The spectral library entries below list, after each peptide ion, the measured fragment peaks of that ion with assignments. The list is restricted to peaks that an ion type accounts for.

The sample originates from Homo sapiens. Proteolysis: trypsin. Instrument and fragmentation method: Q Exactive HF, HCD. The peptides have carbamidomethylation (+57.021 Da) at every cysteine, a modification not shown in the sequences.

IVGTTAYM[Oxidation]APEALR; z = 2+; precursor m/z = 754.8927
185.165(100)[a2] 1232.627(53)[y12-CH4SO] 585.335(53)[y5] 1296.623(50)[y12] 966.469(48)[y8]
656.372(45)[y6] 213.160(44)[b2] 803.408(34)[y7] 902.473(34)[y8-CH4SO] 175.119(34)[y1]
1037.507(30)[y9] 973.510(29)[y9-CH4SO] 1074.558(29)[y10-CH4SO] 1138.553(25)[y10] 136.076(23)[Y immonium]
129.102(21)[int. VG-CO] 739.407(20)[y7-CH4SO] 359.240(14)[y3] 270.181(12)[b3] 258.145(9)[int. VGT]
288.203(9)[y2] 1175.605(8)[y11-CH4SO] 240.134(7)[int. VGT-H2O] 1278.613(7)[y12-H2O] 159.077(7)[int. GT]
331.161(6)[int. GTTA] 560.775(6)[y10-H2O^2] 454.264(6)[b5-H2O] 157.097(5)[int. VG] 371.228(5)[b4]
298.140(5)[int. APE] 185.129(5)[int. AL] 1239.603(5)[y11] 201.087(4)[int. EA] 173.092(4)[int. TA]
Est. probability: 99%